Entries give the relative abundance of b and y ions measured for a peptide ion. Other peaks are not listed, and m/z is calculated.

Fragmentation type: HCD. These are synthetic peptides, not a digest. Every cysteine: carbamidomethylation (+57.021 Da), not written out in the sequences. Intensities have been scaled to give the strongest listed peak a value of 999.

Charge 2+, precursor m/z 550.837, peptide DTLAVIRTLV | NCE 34
118.086 118 y1
217.082 658 b2
231.170 59 y2
330.166 494 b3
332.218 12 y3
350.739 47 y6²⁺
385.232 47 b7²⁺
401.203 517 b4
435.756 12 b8²⁺
442.800 24 y8²⁺
488.319 270 y4
500.271 82 b5
601.403 776 y5
700.472 835 y6
769.457 47 b7
771.509 999 y7
870.504 94 b8
884.593 223 y8
983.588 35 b9

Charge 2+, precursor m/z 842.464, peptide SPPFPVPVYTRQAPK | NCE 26
147.113 30 y1
185.092 400 b2
244.166 230 y2
282.145 320 b3
315.203 20 y3
429.213 549 b4
443.261 20 y4
526.266 50 b5
530.301 170 y9²⁺
599.362 20 y5
625.334 310 b6
628.362 519 y11²⁺
700.410 30 y6
701.896 40 y12²⁺
720.885 80 b13²⁺
750.422 480 y13²⁺
769.412 20 b14²⁺
798.948 749 y14²⁺
821.456 40 b8
863.473 70 y7
962.542 30 y8
984.519 20 b9
1059.595 819 y9
1158.663 80 y10
1255.716 999 y11
1402.784 160 y12
1440.763 140 b13
1499.837 500 y13

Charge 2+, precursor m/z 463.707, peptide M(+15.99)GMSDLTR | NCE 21
175.119 100 y1
205.064 320 b2
276.167 110 y2
336.105 470 b3
361.679 50 y6²⁺
389.251 160 y3
423.137 50 b4
504.278 160 y4
538.164 40 b5
591.310 999 y5
722.350 270 y6
779.372 280 y7

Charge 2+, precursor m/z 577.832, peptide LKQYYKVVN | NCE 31
133.061 509 y1
232.129 400 y2
242.186 999 b2
370.245 460 b3
459.293 180 y4
462.271 200 b7²⁺
511.805 330 b8²⁺
521.290 579 y8²⁺
622.356 240 y5
785.419 430 y6
913.478 769 y7
923.535 280 b7
1022.603 110 b8

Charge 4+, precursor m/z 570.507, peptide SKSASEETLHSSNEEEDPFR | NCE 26
175.119 110 y1
210.124 230 y3²⁺
216.134 110 b2
267.637 70 y4²⁺
322.187 70 y2
332.158 20 y5²⁺
360.164 40 b7²⁺
374.203 40 b4
410.688 30 b8²⁺
419.240 999 y3
461.235 20 b5
496.558 40 b14³⁺
534.267 450 y4
535.759 20 b10²⁺
579.275 40 b11²⁺
590.278 60 b6
622.791 70 b12²⁺
663.310 609 y5
679.813 519 b13²⁺
719.321 50 b7
744.334 839 b14²⁺
792.352 160 y6
808.855 370 b15²⁺
845.371 10 y14²⁺
873.377 80 b16²⁺
930.890 60 b17²⁺

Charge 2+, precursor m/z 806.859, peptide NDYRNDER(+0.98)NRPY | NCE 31
230.077 30 b2
279.134 140 y2
418.206 10 y6²⁺
435.235 40 y3
549.278 80 y4
610.792 40 y9²⁺
667.795 110 b10²⁺
692.324 999 y10²⁺
706.363 40 y5
778.311 190 b6
835.406 100 y6
907.354 80 b7
1064.476 30 y8

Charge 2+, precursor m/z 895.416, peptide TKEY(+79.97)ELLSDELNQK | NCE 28
147.113 140 y1
230.150 360 b2
275.171 150 y2
359.193 170 b3
389.214 370 y3
502.298 210 y4
602.222 180 b4
631.341 350 y5
701.313 40 b11²⁺
731.265 260 b5
746.368 260 y6
822.364 100 b13²⁺
833.400 999 y7
844.349 370 b6
844.893 140 y13²⁺
946.484 549 y8
957.433 529 b7
1044.465 60 b8
1059.568 290 y9
1159.492 220 b9
1188.611 170 y10
1288.534 220 b10
1401.619 140 b11
1431.640 220 y11
1515.661 110 b12
1560.683 240 y12
1643.720 40 b13

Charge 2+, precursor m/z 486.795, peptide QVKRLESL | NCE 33
132.102 296 y1
219.134 444 y2
228.134 37 b2
373.232 74 y6²⁺
377.732 37 b6²⁺
421.248 666 b7²⁺
422.766 74 y7²⁺
617.362 259 y5
745.457 999 y6
754.457 74 b6
841.489 37 b7
844.525 148 y7

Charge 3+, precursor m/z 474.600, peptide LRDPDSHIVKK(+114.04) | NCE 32
261.156 180 y1
270.192 50 b2
299.153 10 b5²⁺
369.735 130 y5²⁺
385.219 559 b3
389.251 230 y2
411.199 440 b7²⁺
413.251 290 y6²⁺
467.741 140 b8²⁺
482.272 30 b4
488.319 300 y3
517.275 80 b9²⁺
519.291 140 y8²⁺
581.322 70 b10²⁺
597.299 999 b5
601.403 280 y4
684.331 400 b6
738.462 20 y5
821.390 180 b7
825.494 20 y6
934.474 70 b8
1033.542 80 b9